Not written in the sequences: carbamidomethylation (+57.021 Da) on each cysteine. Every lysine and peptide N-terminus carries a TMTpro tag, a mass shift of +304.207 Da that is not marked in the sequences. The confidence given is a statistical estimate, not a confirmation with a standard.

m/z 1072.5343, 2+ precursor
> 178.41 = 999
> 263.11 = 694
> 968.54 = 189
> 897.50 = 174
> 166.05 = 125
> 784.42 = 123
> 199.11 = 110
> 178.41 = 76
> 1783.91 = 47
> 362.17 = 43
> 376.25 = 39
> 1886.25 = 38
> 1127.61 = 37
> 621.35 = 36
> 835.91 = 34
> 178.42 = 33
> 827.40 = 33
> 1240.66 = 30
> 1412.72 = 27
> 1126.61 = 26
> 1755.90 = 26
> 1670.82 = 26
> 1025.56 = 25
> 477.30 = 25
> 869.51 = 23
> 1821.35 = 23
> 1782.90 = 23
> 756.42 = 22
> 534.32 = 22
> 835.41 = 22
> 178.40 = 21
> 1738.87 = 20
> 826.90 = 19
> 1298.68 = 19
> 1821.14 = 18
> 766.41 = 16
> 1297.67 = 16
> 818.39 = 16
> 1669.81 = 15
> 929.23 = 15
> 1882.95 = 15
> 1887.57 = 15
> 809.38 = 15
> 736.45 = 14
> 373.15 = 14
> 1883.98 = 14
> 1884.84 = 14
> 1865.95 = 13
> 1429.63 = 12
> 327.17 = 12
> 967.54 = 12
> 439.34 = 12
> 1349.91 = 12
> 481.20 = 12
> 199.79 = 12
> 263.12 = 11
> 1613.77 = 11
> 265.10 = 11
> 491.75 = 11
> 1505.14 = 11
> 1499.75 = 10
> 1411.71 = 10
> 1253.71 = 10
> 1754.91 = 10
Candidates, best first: {"ATGSYIAGTNGNSNGLVPM[Oxidation]": "near certain"}
Chemical formula: C84[13C]7H147N23[15N]2O32S
Intensity explained: 54%
Backbone bonds with an ion: 16 of 18
Neutral mass: 2143.054 Da
Termini: one end was not made by the enzyme
Identified fragments: y1 +M[Oxidation] (166.05), y2 +P (263.11), y3 +V (362.17), b1 +A (376.25), b2 +T (477.30), b3 +G (534.32), b4 +S (621.35), b5 +Y (784.42), b6 +I (897.50), b7 +A (968.54), b8 +G (1025.56), b9 +T (1126.61), b10 +N (1240.66), b11 +G (1297.67), b12 +N (1411.71), b15 +SNG (1669.81), b16 +L (1782.90), y2-CH4SO (199.11), b5-H2O (766.41), a5 (756.42), a6 (869.51), a16 (1754.91), internal NGNS (373.15), b9 M+1 (1127.61), b11 M+1 (1298.68), b15 M+1 (1670.82), b16 M+1 (1783.91)

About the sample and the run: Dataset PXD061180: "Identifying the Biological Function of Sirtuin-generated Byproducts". Species sampled: Homo sapiens. Experimental condition: strain: HCT116; material: cell lysate; extract: soluble fraction after 48-58 °C heat gradient; multiplexed treatments: water control, O-acetyl-ADP-ribose, ADP-ribose, nicotinamide, NAD, AMP (1 mM each). Protease for the digest: trypsin. The measurements used Orbitrap Fusion Lumos as the mass spectrometer and HCD for fragmentation.